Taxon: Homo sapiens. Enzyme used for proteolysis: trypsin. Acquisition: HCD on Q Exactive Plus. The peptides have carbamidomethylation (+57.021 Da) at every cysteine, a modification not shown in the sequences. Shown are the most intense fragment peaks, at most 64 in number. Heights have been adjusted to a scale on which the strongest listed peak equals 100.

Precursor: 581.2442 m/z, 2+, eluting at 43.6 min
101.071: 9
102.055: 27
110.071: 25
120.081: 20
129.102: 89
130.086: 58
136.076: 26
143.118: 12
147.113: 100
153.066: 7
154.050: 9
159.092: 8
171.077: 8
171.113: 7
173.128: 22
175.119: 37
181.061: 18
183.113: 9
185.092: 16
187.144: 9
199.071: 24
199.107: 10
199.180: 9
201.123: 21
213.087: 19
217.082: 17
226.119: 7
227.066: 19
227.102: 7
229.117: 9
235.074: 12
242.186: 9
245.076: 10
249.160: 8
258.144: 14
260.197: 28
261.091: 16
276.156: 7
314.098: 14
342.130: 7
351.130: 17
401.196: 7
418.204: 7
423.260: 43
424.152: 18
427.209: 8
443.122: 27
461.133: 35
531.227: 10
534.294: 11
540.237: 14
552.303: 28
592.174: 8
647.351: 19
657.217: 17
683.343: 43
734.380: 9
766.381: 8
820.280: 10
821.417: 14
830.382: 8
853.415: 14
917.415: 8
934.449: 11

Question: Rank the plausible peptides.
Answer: EDSM(+15.99)MEYLK
Est. probability: 0.99

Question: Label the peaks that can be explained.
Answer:
102.06: a1
129.10: y1-H2O
130.09: y1-NH3
136.08: Y immonium
147.11: y1
217.08: a2
227.07: b2-H2O
235.07: int SM(+15.99)
242.19: y2-H2O
245.08: b2
260.20: y2
261.09: int ME
314.10: b3-H2O
423.26: y3
424.15: int MEY
461.13: b4-H2O
534.29: y4-H2O
552.30: y4
592.17: b5-H2O
683.34: y5
766.38: y6-CH4SO
830.38: y6
853.42: y7-CH4SO
917.42: y7

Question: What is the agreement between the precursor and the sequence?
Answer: +0.8 ppm, based on a calculated m/z of 581.2438.